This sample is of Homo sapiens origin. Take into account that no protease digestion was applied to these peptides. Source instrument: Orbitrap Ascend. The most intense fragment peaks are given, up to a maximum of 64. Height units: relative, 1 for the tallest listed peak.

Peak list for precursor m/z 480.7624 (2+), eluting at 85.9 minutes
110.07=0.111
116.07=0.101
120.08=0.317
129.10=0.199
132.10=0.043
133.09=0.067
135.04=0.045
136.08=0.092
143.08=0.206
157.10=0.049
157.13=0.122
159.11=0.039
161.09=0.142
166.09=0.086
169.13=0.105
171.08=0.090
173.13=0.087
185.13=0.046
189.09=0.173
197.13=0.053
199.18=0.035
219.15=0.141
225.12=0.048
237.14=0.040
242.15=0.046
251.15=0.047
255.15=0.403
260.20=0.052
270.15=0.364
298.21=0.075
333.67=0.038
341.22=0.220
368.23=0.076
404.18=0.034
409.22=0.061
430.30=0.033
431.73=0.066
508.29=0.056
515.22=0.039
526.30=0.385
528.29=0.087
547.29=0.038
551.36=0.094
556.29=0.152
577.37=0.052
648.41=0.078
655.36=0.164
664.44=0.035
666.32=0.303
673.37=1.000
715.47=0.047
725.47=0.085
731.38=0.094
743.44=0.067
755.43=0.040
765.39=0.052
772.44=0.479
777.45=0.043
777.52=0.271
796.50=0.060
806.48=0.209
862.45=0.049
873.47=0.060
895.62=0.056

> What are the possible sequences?
STVFGTLHV - secure, 99%

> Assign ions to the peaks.
255.15 [y2] | 368.23 [y3] | 526.30 [y5] | 673.37 [y6] | 772.44 [y7] | 189.09 [b2] | 237.14 [y2-H2O] | 508.29 [y5-H2O] | 655.36 [y6-H2O] | 171.08 [b2-H2O] | 270.15 [b3-H2O] | 161.09 [a2] | 251.15 [internal-LH] | 409.22 [internal-GTLH] | 110.07 [imm(H)] | 120.08 [imm(F)]

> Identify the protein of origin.
Stromal interaction molecule 2 (STIM2, Q9P246), residues 392 to 400.

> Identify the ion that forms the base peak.
At m/z 673.37 the ion is y6, which denotes the last 6 residues (FGTLHV), charge 1+.

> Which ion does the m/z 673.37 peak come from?
m/z 673.37: y6, the last 6 residues (FGTLHV), charge 1+.